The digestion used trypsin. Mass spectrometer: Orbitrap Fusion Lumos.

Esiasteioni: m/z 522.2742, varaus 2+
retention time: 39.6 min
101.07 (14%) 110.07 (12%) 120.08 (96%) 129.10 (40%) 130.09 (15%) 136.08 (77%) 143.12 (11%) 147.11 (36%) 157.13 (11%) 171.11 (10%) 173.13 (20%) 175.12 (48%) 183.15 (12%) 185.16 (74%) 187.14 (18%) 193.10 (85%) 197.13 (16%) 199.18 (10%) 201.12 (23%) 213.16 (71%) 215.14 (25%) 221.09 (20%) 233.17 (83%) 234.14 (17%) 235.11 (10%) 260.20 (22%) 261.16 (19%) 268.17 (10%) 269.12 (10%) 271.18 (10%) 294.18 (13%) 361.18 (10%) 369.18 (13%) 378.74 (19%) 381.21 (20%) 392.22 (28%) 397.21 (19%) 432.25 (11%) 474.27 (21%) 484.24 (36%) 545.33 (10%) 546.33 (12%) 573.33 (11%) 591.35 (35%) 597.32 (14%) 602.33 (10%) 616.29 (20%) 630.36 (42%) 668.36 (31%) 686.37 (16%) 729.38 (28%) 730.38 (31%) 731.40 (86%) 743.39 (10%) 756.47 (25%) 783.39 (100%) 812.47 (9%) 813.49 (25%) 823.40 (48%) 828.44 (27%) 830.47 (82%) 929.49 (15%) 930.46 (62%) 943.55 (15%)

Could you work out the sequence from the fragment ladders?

Precursor record: m/z 522.2742 | charge 2+ | neutral mass 1042.534 Da.

y ladder from the C-terminus, baseline water + proton = 19.018:
y1 147.11: +128.09 = K
y2 234.14: +87.03 = S
y3 397.21: +163.07 = Y
y4 484.24: +87.03 = S
y5 597.32: +113.08 = L/I
y6 668.36: +71.04 = A
y7 783.39: +115.03 = D
y8 930.46: +147.07 = F
Taking the last y ion from MH+ leaves 113.08 = L/I

This spectrum was matched to IFDAISYSK, which has a computed mass of 1042.534 Da. Note that the steps do not separate L from I.

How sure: very strong
Fragment assignments: [(147.11, "y1 +K"), (234.14, "y2 +S"), (397.21, "y3 +Y"), (484.24, "y4 +S"), (597.32, "y5 +I"), (668.36, "y6 +A"), (783.39, "y7 +D"), (930.46, "y8 +F"), (261.16, "b2 +IF"), (129.10, "y1-H2O"), (130.09, "y1-NH3"), (233.17, "a2"), (120.08, "immonium F"), (136.08, "immonium Y")]